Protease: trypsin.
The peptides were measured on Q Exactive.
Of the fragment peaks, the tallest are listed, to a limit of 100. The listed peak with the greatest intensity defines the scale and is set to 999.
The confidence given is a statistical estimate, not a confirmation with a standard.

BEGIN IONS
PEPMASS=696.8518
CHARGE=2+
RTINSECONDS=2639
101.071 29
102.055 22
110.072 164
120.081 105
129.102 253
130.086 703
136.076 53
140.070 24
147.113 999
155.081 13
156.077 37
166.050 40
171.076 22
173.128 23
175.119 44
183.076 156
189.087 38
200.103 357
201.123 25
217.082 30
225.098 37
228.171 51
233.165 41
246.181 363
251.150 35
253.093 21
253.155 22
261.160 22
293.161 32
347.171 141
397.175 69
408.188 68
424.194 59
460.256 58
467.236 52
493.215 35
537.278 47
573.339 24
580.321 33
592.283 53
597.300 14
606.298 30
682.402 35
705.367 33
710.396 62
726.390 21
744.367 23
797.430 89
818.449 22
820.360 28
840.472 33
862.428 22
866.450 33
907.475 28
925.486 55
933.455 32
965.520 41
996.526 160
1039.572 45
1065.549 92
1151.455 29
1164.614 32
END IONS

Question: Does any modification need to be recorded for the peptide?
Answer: Yes. On the peptide: trioxidation on C10.

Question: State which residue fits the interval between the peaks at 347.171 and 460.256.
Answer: Taking the difference yields 113.085, in agreement with leucine or isoleucine (L/I), residue mass 113.084.

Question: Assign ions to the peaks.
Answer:
| m/z | ion |
|---|---|
| 147.113 | y(1) |
| 246.181 | y(2) |
| 397.175 | y(3) |
| 820.360 | y(7) |
| 597.300 | y(10)++ |
| 200.103 | b(2) |
| 347.171 | b(3) |
| 460.256 | b(4) |
| 573.339 | b(5) |
| 710.396 | b(6) |
| 797.430 | b(7) |
| 925.486 | b(8) |
| 996.526 | b(9) |
| 129.102 | y(1)-H2O |
| 130.086 | y(1)-NH3 |
| 228.171 | y(2)-H2O |
| 183.076 | b(2)-NH3 |
| 907.475 | b(8)-H2O |
| 682.402 | a(6) |
| 225.098 | int HS |
| 233.165 | int FI-CO |
| 251.150 | int LH |
| 261.160 | int FI |
| 424.194 | int HSQA |
| 101.071 | immonium Q |
| 110.072 | immonium H |
| 120.081 | immonium F |

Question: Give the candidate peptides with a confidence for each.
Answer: AQFILHSQAC(triox)VK
P(correct): 0.90
Could also be: none in contention

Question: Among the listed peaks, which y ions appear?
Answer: y1, y2, y3, y7 and y10.

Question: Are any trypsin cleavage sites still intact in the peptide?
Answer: Zero.